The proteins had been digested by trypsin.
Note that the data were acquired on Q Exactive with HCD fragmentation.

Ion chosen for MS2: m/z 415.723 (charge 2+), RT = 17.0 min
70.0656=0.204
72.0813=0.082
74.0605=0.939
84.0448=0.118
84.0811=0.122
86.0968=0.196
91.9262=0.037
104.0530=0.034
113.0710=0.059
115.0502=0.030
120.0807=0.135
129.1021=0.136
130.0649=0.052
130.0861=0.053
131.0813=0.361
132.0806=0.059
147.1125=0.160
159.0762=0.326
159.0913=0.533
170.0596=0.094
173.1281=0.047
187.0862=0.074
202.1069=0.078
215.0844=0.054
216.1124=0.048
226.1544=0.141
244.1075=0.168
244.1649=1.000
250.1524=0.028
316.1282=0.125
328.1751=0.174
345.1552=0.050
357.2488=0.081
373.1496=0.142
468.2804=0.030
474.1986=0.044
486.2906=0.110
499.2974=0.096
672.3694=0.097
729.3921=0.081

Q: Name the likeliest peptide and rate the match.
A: TGWEIPK
P(correct): 0.99

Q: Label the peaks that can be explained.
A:
m/z 70.0656: immonium P
m/z 74.0605: a1
m/z 84.0448: immonium E-H2O
m/z 84.0811: immonium K-NH3
m/z 86.0968: immonium L/I
m/z 129.1021: y1-H2O
m/z 130.0861: y1-NH3
m/z 131.0813: a2
m/z 147.1125: y1
m/z 159.0762: b2
m/z 159.0913: immonium W
m/z 216.1124: int. GW-CO
m/z 226.1544: y2-H2O
m/z 244.1075: int. GW
m/z 244.1649: y2
m/z 316.1282: int. WE
m/z 328.1751: y5-NH3++
m/z 345.1552: b3
m/z 357.2488: y3
m/z 373.1496: int. GWE
m/z 468.2804: y4-H2O
m/z 474.1986: b4
m/z 486.2906: y4
m/z 672.3694: y5
m/z 729.3921: y6

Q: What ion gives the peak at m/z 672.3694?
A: Peak m/z 672.3694 -> y5: the last 5 residues (WEIPK), charge 1+.

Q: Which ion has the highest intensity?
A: m/z 244.1649 is y2: the last 2 residues (PK), charge 1+.